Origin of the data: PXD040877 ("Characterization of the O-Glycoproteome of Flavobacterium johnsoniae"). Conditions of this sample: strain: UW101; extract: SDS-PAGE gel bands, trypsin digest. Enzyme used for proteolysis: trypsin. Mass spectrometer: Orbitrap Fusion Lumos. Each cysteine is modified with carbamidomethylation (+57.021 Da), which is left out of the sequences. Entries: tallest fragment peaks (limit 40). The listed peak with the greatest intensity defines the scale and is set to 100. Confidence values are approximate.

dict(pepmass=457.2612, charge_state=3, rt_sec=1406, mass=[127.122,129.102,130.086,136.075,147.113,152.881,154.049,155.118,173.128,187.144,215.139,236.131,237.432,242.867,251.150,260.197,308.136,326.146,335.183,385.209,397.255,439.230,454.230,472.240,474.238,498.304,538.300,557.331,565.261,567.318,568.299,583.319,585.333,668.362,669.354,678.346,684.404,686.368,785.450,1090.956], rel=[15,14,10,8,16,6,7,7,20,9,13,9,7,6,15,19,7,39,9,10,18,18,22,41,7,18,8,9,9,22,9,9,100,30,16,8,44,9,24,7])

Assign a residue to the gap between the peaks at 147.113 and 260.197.
The peaks are 113.084 apart, matching leucine or isoleucine (L/I) with residue mass 113.084.

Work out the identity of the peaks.
147.113 is y1 +K | 260.197 is y2 +L | 397.255 is y3 +H | 498.304 is y4 +T | 684.404 is y6 +VS | 155.118 is b1 +[+26.0157]-K | 385.209 is b3 +TE | 472.240 is b4 +S | 686.368 is b6 +LT | 129.102 is y1-18 | 130.086 is y1-17 | 454.230 is b4-18 | 567.318 is b5-18 | 568.299 is b5-17 | 668.362 is b6-18 | 127.122 is a1 | 187.144 is LT-28 internal | 215.139 is LT internal | 251.150 is HL internal | 308.136 is STH-18 internal | 326.146 is STH internal | 439.230 is STHL internal

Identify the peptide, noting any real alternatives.
1) [+26.0157]-KTESLTVSTHLK (confidence 90%)